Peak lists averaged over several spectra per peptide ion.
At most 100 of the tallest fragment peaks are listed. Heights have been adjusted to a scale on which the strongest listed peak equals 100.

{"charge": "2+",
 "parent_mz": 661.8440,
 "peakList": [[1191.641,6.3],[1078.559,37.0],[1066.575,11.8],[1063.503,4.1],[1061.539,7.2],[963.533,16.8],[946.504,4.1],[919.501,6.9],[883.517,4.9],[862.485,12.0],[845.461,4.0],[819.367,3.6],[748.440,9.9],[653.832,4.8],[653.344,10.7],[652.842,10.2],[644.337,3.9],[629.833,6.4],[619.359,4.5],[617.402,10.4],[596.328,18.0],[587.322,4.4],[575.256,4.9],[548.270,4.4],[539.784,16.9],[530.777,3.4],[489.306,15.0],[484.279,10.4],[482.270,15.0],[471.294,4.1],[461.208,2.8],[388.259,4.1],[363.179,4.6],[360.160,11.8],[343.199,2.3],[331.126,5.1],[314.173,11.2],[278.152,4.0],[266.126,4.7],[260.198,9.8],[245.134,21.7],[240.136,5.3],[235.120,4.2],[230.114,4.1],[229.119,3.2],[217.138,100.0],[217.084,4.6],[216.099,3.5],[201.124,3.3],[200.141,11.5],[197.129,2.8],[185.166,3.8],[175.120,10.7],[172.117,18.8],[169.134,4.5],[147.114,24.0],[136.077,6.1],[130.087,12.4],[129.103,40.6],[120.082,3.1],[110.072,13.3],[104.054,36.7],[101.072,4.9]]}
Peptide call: MLDTNMKTQLK
Match confidence: secure
Could also be: none found
Modifications: none
Monoisotopic mass: 1321.6734 Da
Fragment ions:
immonium Q: 101.072
immonium M: 104.054
y1-H2O+: 129.103
y1-NH3+: 130.087
y1+: 147.114
int LD-CO: 201.124
int TN: 216.099
int DT: 217.084
a2+: 217.138
int LD: 229.119
int TQ: 230.114
b2+: 245.134
y2+: 260.198
int DTN: 331.126
int TQL: 343.199
b3+: 360.160
y3+: 388.259
b4+: 461.208
y4-H2O+: 471.294
y8++: 482.270
y4+: 489.306
y9-H2O++: 530.777
y9++: 539.784
b5+: 575.256
y10-H2O++: 587.322
y10++: 596.328
y5+: 617.402
precursor-H2O++: 652.842
precursor-H2O++ isotope: 653.344
y6+: 748.440
y7-NH3+: 845.461
y7+: 862.485
y8-NH3+: 946.504
y8+: 963.533
y9-NH3+: 1061.539
b9+: 1063.503
y9+: 1078.559
y10+: 1191.641

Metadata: The sample under study is from Escherichia coli. Tandem mass spectra were obtained by HCD.